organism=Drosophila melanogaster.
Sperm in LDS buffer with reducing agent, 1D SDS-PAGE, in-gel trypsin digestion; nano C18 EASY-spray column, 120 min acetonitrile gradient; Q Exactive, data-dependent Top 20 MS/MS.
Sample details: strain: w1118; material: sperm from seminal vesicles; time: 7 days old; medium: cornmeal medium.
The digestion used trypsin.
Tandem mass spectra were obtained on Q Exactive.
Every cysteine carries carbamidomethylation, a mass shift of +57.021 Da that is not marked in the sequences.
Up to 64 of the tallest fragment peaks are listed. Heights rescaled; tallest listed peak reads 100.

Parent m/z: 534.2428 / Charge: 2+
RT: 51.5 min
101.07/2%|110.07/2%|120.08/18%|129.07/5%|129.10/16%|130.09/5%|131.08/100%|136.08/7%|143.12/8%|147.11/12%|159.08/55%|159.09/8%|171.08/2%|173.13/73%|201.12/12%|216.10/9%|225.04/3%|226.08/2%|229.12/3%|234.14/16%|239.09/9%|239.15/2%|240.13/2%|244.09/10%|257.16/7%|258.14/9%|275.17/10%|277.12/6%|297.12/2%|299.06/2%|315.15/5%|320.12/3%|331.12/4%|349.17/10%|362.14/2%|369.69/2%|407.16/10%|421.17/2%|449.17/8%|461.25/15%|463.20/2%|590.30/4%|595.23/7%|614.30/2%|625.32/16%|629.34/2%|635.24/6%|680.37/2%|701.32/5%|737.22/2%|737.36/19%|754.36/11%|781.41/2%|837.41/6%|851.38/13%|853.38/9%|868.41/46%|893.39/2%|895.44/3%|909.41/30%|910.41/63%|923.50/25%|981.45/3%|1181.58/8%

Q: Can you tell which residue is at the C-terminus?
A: The residue is lysine (K).

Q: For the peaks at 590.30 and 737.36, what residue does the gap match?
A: It works out to 147.06, which fits phenylalanine (F) (residue mass 147.07).

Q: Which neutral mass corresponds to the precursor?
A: From (m/z − 1.00728) × 2 we get 1066.471 Da.

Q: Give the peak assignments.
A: [(147.11, "y1 +K"), (275.17, "y2 +Q"), (461.25, "y3 +W"), (590.30, "y4 +E"), (737.36, "y5 +F"), (909.41, "y7 +GD"), (159.08, "b2 +SA"), (216.10, "b3 +G"), (331.12, "b4 +D"), (129.10, "y1-H2O"), (130.09, "y1-NH3"), (257.16, "y2-H2O"), (258.14, "y2-NH3"), (131.08, "a2"), (244.09, "int(AGD)"), (320.12, "int(GDF)"), (449.17, "int(GDFE)"), (101.07, "imm(Q)"), (120.08, "imm(F)"), (159.09, "imm(W)")]

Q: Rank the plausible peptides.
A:
1. SAGDFEWQK, 99%
Probably mixed in: SLNEYLDSK (2+), giving b2 201.12, y2 234.14, y3 349.17, y5 625.32, y6 754.36, y7 868.41